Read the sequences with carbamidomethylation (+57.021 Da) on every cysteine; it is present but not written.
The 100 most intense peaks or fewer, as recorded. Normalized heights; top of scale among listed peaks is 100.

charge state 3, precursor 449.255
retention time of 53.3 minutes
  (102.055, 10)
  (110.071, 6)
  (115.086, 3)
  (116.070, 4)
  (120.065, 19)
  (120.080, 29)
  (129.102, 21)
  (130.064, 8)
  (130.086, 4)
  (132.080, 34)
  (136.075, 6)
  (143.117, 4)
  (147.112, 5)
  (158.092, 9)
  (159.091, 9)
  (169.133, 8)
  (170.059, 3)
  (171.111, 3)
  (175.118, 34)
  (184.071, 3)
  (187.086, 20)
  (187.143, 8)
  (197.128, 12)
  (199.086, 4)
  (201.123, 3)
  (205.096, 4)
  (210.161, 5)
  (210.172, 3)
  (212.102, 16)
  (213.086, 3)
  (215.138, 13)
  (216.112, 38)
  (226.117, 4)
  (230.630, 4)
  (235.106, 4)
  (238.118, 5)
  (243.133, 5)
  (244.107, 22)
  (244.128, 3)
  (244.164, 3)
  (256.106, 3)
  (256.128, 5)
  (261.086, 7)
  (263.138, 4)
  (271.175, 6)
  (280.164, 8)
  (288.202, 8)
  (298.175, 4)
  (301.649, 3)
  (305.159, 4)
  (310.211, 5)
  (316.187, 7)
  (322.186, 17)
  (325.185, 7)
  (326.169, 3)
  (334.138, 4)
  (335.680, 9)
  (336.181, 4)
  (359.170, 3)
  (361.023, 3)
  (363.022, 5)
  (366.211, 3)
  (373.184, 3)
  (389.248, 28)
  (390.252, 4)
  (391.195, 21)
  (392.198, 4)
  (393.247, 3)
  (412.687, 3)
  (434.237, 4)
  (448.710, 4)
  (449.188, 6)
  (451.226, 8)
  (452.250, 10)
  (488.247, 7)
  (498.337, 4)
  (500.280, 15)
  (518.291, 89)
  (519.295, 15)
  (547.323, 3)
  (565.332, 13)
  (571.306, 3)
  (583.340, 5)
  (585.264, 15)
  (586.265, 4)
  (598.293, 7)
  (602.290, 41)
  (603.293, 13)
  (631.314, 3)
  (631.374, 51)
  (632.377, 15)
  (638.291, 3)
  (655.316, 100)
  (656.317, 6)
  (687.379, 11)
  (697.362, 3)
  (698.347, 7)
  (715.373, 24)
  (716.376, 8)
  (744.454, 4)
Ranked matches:
  KDFPNILETLR (99%)
Mods: none
Chemical formula: C61H100N16O18
Monoisotopic mass: 1344.7402 Da
Explained intensity: 51%
Cleavages seen: 9 of 10
Source protein: Creatine kinase B-type-like (LOC116304313, A0A6P8IUQ8)
Protein positions: 335-345
Termini: one end was not made by the enzyme
Order taken from the database: K1-D2
Annotation: y(1) +R at 175.118 | y(2) +L at 288.202 | y(3) +T at 389.248 | y(4) +E at 518.291 | y(5) +L at 631.374 | y(5) 2+ at 316.187 | y(6) +I at 744.454 | b(2) +KD at 244.128 | b(3) +F at 391.195 | b(4) +P at 488.247 | b(5) +N at 602.290 | b(5) 2+ at 301.649 | b(6) +I at 715.373 | y(1)-NH3 at 158.092 | y(2)-NH3 at 271.175 | y(4)-H2O at 500.280 | b(2)-H2O at 226.117 | b(3)-H2O at 373.184 | b(5)-NH3 at 585.264 | b(6)-H2O at 697.362 | b(6)-NH3 at 698.347 | a(6) at 687.379 | internal TL-CO at 187.143 | internal TL-H2O at 197.128 | internal PN at 212.102 | internal TL at 215.138 | internal LE at 243.133 | internal PNI at 325.185 | internal FPN at 359.170 | Imm-E at 102.055 | Imm-F at 120.080 | y(3) isotope at 390.252 | b(3) isotope at 392.198 | y(4) isotope at 519.295 | b(5)-NH3 isotope at 586.265 | b(5) isotope at 603.293 | y(5) isotope at 632.377 | b(6) isotope at 716.376

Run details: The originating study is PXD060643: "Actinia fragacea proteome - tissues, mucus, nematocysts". Species sampled: Actinia fragacea. Conditions of this sample: extract: SDT buffer protein extract, trypsin digest. Proteolytic enzyme: trypsin. Data were collected on Q Exactive HF.